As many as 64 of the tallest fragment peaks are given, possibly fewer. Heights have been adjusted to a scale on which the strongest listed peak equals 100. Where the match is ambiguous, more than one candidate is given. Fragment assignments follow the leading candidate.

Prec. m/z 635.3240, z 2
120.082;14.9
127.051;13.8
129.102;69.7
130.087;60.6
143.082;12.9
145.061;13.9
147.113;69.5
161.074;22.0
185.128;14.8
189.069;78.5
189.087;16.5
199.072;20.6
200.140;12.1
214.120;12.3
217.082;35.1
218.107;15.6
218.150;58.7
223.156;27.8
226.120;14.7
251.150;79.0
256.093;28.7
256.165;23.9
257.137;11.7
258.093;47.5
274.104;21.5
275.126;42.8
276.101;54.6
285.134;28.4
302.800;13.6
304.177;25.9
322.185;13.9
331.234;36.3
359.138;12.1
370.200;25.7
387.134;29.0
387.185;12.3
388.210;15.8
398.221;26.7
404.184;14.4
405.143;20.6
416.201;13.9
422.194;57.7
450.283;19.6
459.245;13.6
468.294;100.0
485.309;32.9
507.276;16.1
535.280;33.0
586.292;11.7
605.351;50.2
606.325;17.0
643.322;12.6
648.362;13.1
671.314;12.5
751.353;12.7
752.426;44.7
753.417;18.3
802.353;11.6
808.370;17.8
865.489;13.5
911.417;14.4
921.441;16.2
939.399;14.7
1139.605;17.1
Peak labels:
mz,ion
147.113,y1
218.150,y2
331.234,y3
468.294,y4
605.351,y5
752.426,y6
189.069,b2
276.101,b3
405.143,b4
802.353,b7
129.102,y1-H2O
130.087,y1-NH3
200.140,y2-H2O
450.283,y4-H2O
258.093,b3-H2O
387.134,b4-H2O
161.074,a2
127.051,internal GS-H2O
145.061,internal GS
185.128,internal LA
189.087,internal SE-CO
199.072,internal SE-H2O
217.082,internal SE
223.156,internal HL-CO
251.150,internal HL
256.093,internal GSE-H2O
274.104,internal GSE
275.126,internal HH
285.134,internal FH
322.185,internal HLA
387.185,internal GSEI
388.210,internal HHL
398.221,internal IFH
422.194,internal FHH
459.245,internal HHLA
535.280,internal IFHH
120.082,Imm-F
Proposed peptide: MGSEIFHHLAK
Estimated confidence: almost certain, 99%
Modified residues: none
Precursor mass error: -0.1 ppm
Taxon: Proteus mirabilis
Measured neutral mass: 1268.633 Da
Stretches of unproven order: M1-G2

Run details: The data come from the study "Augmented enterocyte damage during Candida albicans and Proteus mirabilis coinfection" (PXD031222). The study covers Candida albicans and Proteus mirabilis HI4320. Conditions of this sample: strain: HI4320; medium: KBM cell culture medium; treatment: none (unconditioned medium); time: 5 h. Protease: trypsin. Data acquired on Q Exactive HF.